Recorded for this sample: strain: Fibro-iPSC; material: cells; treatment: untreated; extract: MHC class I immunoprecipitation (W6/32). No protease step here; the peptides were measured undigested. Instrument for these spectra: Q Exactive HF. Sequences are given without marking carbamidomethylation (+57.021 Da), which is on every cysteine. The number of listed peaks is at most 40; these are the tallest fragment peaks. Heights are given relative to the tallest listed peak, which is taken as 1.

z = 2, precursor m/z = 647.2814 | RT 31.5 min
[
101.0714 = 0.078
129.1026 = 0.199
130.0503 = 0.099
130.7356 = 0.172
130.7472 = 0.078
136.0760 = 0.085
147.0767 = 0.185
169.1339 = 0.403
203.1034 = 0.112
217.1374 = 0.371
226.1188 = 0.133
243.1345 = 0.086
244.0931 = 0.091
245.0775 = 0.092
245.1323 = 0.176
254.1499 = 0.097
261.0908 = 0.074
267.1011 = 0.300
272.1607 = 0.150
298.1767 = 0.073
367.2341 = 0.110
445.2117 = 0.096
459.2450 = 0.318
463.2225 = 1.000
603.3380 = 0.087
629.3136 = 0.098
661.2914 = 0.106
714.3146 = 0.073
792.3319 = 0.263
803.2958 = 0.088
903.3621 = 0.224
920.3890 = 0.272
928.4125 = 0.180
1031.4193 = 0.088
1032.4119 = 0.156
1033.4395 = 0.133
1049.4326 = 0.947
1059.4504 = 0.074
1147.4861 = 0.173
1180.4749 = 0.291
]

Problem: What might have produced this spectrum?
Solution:
1. IMEQMRDENQ [99%]

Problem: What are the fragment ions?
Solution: 101.0714: Q immonium; 130.0503: y1-NH3; 147.0767: y1; 217.1374: a2; 244.0931: y2-NH3; 245.0775: DE internal; 245.1323: b2; 261.0908: ME internal; 661.2914: y5; 792.3319: y6; 903.3621: y7-NH3; 920.3890: y7; 1031.4193: y8-H2O; 1032.4119: y8-NH3; 1033.4395: b8; 1049.4326: y8; 1147.4861: b9; 1180.4749: y9

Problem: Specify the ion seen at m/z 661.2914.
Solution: The m/z 661.2914 peak is y5, meaning the last 5 residues (RDENQ), charge 1+.

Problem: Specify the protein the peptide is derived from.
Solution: Inositol hexakisphosphate kinase 1 (IP6K1, Q92551), residues 432 to 441.

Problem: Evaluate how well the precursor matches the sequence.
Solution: Computed m/z 647.2817, giving -0.5 ppm error.

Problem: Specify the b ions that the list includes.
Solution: b2, b8 and b9.